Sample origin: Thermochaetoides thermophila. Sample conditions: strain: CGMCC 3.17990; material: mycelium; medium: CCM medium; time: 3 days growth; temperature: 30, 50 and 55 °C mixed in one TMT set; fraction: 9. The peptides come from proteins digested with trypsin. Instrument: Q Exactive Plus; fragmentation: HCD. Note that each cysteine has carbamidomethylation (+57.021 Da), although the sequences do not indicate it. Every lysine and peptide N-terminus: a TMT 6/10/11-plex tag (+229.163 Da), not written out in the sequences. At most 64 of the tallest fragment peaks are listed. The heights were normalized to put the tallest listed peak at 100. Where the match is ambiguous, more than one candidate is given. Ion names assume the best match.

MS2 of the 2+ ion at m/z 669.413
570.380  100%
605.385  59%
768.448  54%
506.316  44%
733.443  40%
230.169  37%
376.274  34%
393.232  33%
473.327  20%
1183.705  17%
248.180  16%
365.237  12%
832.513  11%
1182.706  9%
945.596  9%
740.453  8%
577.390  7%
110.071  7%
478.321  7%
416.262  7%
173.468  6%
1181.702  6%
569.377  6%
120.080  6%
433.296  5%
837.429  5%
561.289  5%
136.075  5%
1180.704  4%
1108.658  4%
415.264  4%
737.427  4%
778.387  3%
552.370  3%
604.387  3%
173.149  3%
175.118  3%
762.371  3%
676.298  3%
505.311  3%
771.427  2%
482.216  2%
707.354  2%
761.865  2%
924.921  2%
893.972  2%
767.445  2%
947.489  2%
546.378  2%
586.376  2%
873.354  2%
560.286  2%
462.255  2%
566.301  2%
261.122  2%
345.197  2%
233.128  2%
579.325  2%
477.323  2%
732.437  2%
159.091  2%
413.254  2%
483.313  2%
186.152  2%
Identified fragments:
- 376.27: y1
- 473.33: y2
- 570.38: y3
- 733.44: y4
- 832.51: y5
- 945.60: y6
- 393.23: b1
- 506.32: b2
- 605.39: b3
- 768.45: b4
- 552.37: y3-H2O
- 365.24: a1
- 478.32: a2
- 577.39: a3
- 740.45: a4
- 233.13: internal YP-CO
- 261.12: internal YP
- 136.08: Imm-Y
- 230.17: whole tag
Candidate: YLVYPPK
Probability correct: 0.99
Theoretical neutral mass: 1336.8161 Da; Share of listed intensity explained: 74%; Bonds covered: 6 of 6; Protein match: Carboxypeptidase (CTHT_0061740, G0SFE3); Protein positions: 297-303; Residues whose order the peaks leave open: none